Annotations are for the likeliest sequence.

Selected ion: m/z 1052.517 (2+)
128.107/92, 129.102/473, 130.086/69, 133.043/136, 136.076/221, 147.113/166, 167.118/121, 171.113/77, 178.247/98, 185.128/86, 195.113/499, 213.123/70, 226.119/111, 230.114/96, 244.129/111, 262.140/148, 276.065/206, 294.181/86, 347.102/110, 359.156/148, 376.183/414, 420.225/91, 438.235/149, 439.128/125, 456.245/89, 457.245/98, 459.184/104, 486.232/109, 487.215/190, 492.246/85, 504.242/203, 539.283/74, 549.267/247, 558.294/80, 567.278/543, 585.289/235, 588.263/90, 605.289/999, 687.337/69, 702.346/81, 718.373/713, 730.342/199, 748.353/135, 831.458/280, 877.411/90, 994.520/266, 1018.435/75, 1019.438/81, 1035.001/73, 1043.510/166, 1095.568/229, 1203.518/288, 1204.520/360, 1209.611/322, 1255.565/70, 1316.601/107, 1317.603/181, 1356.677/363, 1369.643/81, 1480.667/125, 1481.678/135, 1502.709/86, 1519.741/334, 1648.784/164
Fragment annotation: [(147.11, "y1 +K"), (262.14, "y2 +D"), (376.18, "y3 +N"), (504.24, "y4 +Q"), (605.29, "y5 +T"), (718.37, "y6 +I"), (831.46, "y7 +I"), (994.52, "y8 +Y"), (1095.57, "y9 +T"), (1209.61, "y10 +N"), (1356.68, "y11 +F"), (1519.74, "y12 +Y"), (1648.78, "y13 +E"), (213.12, "b2 +[Acetyl]-LG"), (456.25, "b4 +DK"), (585.29, "b5 +E"), (748.35, "b6 +Y"), (129.10, "y1-H2O"), (130.09, "y1-NH3"), (244.13, "y2-H2O"), (359.16, "y3-NH3"), (486.23, "y4-H2O"), (487.22, "y4-NH3"), (588.26, "y5-NH3"), (539.28, "y9-H2O^2"), (1502.71, "y12-NH3"), (195.11, "b2-H2O"), (438.24, "b4-H2O"), (567.28, "b5-H2O"), (730.34, "b6-H2O"), (877.41, "b7-H2O"), (1255.57, "b10-H2O"), (1369.64, "b11-NH3"), (128.11, "a1"), (185.13, "a2"), (1043.51, "precursor-H2O^2"), (230.11, "int. TQ"), (459.18, "int. TQND"), (492.25, "int. NTYI"), (136.08, "immonium Y")]
Peptide candidates:
- [Acetyl]-LGDKEYFNTYIITQNDK (high)
Molecular formula: C95H142N22O32
Calculated monoisotopic mass: 2103.0161 Da
Intensity explained: 74%
Bonds covered: 14 of 16
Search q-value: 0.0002
Order not shown by the fragments: L1-G2, D3-K4

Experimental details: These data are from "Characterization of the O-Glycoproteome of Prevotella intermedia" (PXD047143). The material is from Prevotella intermedia ATCC 25611 = DSM 20706. The sample: strain: ATCC 25611. Proteins were subjected to digestion with trypsin. Recorded on Orbitrap Fusion Lumos.